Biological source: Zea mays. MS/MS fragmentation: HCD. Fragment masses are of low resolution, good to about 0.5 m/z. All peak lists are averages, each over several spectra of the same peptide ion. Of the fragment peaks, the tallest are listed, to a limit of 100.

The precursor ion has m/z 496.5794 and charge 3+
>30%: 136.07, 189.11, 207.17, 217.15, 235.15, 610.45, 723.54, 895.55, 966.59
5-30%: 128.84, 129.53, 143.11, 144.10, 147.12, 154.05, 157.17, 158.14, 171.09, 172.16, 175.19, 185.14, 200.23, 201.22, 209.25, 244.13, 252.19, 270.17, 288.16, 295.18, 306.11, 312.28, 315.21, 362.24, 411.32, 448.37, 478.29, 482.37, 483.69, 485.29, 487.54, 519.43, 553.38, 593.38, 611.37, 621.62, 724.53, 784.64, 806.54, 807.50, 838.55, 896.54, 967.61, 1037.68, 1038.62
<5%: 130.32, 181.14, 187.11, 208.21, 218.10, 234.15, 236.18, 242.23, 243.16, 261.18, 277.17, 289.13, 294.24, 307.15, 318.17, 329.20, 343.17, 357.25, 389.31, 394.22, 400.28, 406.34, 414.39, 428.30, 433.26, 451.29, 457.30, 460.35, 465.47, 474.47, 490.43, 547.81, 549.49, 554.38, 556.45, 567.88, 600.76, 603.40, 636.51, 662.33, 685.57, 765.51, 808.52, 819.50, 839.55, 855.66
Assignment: SEAYAAGDLGAAVHR
ID confidence: confident
Modified residues: none
Chemical formula: C63H98N20O22
Theoretical neutral mass: 1486.7165 Da
Intensity explained: 60%
Cleavages seen: 13 of 14
Peak assignments:
136.07,imm. Y
175.19,y1
189.11,a2
217.15,b2
270.17,b3-H2O
288.16,b3
294.24,y2-H2O
295.18,y2-NH3
312.28,y2
411.32,y3
433.26,b4-H2O
448.37,y9(2+)
451.29,b4
482.37,y4
483.69,y10(2+)
519.43,y11(2+)
553.38,y5
554.38,y5 iso1
610.45,y6
611.37,y6 iso1
636.51,y13(2+)
723.54,y7
724.53,y7 iso1
838.55,y8
839.55,y8 iso1
895.55,y9
896.54,y9 iso1
966.59,y10
967.61,y10 iso1
1037.68,y11
1038.62,y11 iso1